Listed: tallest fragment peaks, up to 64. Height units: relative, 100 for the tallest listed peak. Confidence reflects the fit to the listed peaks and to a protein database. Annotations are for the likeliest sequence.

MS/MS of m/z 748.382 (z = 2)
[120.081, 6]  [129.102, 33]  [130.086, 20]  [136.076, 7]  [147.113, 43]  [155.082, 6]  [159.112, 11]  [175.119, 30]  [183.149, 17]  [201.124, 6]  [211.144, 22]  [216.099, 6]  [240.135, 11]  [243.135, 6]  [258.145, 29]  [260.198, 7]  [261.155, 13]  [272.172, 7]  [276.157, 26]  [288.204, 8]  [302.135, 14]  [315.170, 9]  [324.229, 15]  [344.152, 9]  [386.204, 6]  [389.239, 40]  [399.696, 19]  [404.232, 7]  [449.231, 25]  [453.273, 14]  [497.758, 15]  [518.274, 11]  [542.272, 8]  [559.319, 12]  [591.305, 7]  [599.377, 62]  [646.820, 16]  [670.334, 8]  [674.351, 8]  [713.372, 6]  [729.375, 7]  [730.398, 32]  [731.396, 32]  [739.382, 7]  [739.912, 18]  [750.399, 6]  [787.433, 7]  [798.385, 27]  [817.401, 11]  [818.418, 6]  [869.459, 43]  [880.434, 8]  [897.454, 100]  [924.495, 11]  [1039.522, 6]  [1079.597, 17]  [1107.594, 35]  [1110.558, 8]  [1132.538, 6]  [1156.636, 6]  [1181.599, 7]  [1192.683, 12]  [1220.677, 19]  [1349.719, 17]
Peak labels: a2 (159.112), y1 (175.119), y2 (272.172), b3 (315.170), b4 (386.204), y5 (559.319), y11^2+ (591.305), y12-NH3^2+ (646.820), y6 (674.351), parent-H2O^2+ (739.382), y7 (787.433), y8 (924.495), y9 (1039.522), y10 (1110.558), y11 (1181.599)
Possible identities:
#1 SVQAADHLDSISPR (probable, 90%)
Modified residues: none; Monoisotopic mass: 1494.7427 Da; Matched intensity: 14%; Bond coverage: 9 of 13; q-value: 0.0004; Order not shown by the fragments: S1-Q3, S10-S12

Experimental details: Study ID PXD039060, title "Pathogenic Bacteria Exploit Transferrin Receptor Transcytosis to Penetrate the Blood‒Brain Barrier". The sample was taken from Homo sapiens. Proteins were cut into peptides with trypsin. Tandem mass spectra were obtained on Q Exactive HF by means of HCD fragmentation.